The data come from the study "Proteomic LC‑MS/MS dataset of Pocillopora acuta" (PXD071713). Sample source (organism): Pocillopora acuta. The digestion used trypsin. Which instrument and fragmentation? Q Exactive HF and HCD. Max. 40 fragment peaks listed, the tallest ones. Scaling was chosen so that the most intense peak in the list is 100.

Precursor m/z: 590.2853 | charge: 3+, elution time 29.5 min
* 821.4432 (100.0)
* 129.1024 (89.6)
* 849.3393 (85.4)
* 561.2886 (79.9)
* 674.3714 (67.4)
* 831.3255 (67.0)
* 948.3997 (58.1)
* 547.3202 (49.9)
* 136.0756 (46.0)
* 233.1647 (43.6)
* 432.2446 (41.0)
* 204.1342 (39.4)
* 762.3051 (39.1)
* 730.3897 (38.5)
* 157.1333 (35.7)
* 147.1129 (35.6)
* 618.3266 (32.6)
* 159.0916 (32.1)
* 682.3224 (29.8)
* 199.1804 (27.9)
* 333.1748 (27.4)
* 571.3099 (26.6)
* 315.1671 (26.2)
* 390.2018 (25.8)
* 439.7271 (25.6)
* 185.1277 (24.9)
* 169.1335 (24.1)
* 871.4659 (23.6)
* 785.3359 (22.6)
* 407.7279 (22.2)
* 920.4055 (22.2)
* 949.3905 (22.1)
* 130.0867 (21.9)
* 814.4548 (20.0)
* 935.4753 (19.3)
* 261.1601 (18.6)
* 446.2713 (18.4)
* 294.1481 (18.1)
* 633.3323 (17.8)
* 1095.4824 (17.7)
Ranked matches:
1. M[Oxidation]REVDDSVFIEVEGK [near certain, 99%]
Modified residues: oxidation on M1
Theoretical neutral mass: 1767.8349 Da
Precursor mass error: -0.5 ppm
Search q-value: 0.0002
Neutral mass: 1767.834 Da
Order taken from the database: M1-D6
Interpreted peaks: 147.11 [y1], 204.13 [y2], 333.17 [y3], 432.24 [y4], 561.29 [y5], 674.37 [y6], 821.44 [y7], 762.31 [b6], 849.34 [b7], 948.40 [b8], 1095.48 [b9], 129.10 [y1-H2O], 130.09 [y1-NH3], 315.17 [y3-H2O], 831.33 [b7-H2O], 233.16 [internal-FI-CO], 261.16 [internal-FI], 390.20 [internal-FIE]